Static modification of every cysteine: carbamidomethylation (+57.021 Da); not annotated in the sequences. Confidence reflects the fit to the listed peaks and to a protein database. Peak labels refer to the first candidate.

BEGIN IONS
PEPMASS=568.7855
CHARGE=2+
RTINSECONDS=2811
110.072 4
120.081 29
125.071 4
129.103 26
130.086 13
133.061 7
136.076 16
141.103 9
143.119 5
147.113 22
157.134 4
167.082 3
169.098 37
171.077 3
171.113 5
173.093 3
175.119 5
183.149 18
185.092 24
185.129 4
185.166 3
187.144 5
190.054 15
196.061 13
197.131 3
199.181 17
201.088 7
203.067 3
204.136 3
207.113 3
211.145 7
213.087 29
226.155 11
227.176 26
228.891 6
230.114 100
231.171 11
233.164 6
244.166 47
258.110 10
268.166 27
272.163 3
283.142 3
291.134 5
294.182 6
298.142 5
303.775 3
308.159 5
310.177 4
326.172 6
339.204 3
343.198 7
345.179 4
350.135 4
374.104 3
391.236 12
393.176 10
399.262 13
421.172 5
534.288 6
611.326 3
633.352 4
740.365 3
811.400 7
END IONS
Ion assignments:
  147.113 y1
  244.166 y2
  391.236 y3
  611.326 y5
  740.365 y6
  811.400 y7
  213.087 b2
  326.172 b3
  129.103 y1-H2O
  130.086 y1-NH3
  226.155 y2-H2O
  308.159 b3-H2O
  185.092 a2
  258.110 internal-AEG
  350.135 internal-EGY
  421.172 internal-AEGY
  120.081 imm. F
  136.076 imm. Y
Top hit: DPIAEGYFPK - 0.99
Chemical formula: C54H77N11O16; Bonds covered: 7 of 9; Residues whose order the peaks leave open: D1-P2, G6-Y7

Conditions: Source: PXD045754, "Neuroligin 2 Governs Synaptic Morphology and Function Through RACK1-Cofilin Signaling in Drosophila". Derived from Drosophila melanogaster. The sample: extract: affinity pull-down. Digestion: trypsin. Recorded with HCD fragmentation (instrument: Q Exactive).